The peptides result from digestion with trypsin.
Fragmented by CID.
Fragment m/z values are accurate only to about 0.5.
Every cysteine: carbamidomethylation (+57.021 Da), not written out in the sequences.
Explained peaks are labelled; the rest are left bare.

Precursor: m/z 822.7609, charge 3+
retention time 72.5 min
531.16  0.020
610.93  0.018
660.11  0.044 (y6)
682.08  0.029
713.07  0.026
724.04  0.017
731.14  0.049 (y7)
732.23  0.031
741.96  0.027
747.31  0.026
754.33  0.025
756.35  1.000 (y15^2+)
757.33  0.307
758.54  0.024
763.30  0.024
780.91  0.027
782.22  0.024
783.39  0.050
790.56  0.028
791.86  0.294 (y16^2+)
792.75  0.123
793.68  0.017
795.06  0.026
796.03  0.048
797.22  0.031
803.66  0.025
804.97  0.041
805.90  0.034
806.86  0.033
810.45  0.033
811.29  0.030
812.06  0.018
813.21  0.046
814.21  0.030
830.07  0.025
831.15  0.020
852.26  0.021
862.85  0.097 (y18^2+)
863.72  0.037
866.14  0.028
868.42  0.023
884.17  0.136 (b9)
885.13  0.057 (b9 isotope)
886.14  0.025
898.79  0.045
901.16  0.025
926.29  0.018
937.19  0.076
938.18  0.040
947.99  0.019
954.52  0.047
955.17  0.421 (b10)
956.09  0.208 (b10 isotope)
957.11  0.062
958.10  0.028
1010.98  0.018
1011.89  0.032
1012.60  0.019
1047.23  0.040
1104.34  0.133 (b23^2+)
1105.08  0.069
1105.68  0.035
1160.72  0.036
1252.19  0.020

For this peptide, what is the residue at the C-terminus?
The residue is lysine (K).

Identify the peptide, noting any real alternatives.
ETIVEVAAAAPPSEAEAVAEEAALK (firm)